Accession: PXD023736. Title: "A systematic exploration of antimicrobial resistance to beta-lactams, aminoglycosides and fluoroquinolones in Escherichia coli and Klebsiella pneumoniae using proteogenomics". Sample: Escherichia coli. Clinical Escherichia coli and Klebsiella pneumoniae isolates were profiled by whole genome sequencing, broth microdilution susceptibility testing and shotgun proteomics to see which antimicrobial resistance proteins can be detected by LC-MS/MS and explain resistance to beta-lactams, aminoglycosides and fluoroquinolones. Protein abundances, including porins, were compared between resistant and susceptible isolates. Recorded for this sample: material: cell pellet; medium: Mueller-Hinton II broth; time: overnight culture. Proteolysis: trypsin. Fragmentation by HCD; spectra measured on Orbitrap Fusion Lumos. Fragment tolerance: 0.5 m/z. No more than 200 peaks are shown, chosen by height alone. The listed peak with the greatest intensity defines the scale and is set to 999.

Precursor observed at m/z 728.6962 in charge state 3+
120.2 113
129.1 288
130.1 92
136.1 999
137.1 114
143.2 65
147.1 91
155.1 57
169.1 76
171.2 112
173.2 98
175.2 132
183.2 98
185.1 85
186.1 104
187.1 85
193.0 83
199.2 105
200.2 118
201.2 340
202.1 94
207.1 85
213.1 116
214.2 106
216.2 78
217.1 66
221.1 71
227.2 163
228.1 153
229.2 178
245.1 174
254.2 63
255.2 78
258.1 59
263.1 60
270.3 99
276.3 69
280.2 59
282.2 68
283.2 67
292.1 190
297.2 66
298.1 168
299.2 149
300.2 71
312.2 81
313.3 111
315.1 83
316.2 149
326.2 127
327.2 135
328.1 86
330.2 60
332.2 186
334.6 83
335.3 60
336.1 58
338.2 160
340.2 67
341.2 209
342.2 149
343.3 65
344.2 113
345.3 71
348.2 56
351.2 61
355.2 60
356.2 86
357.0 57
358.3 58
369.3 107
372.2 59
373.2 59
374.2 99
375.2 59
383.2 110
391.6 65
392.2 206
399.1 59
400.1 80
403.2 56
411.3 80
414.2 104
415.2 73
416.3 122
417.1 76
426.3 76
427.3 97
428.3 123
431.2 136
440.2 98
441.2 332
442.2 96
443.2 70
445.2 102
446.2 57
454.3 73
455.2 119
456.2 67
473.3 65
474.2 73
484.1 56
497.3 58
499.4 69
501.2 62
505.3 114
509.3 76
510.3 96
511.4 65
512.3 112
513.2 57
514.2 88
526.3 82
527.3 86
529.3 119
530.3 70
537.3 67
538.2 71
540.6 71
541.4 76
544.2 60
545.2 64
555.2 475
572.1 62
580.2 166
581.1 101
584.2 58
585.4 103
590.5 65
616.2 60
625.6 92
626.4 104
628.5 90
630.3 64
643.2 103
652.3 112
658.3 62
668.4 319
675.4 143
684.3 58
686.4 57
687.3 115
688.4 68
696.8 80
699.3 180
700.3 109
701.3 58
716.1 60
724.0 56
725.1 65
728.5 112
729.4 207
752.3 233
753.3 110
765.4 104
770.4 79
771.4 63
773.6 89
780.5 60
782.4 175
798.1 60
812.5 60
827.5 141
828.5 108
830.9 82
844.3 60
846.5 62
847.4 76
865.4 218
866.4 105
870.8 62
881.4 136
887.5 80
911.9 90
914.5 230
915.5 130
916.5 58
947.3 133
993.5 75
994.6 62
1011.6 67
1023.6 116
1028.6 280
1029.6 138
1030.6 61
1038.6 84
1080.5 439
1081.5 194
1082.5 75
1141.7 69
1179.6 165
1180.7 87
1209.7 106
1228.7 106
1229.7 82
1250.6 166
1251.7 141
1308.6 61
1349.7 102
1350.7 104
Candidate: AGYAEDEVVAVSKLGDIEYR
How sure: secure, 99%
Chemical formula: C96H150N24O34 | Monoisotopic mass: 2183.0746 Da | Backbone bonds with an ion: 11 of 19 | Protein: Autonomous glycyl radical cofactor (grcA, P68067) | Observed mass: 2183.067 Da
Fragment matches:
338.2 → y2
580.2 → y4
752.3 → y6
865.4 → y7
993.5 → y8
1080.5 → y9
1179.6 → y10
1250.6 → y11
1349.7 → y12
675.4 → y12 2+
1028.6 → y18 2+
292.1 → b3
474.2 → b5-H2O
136.1 → imm Y
753.3 → y6 iso1
866.4 → y7 iso1
1081.5 → y9 iso1
1180.7 → y10 iso1
1251.7 → y11 iso1
1350.7 → y12 iso1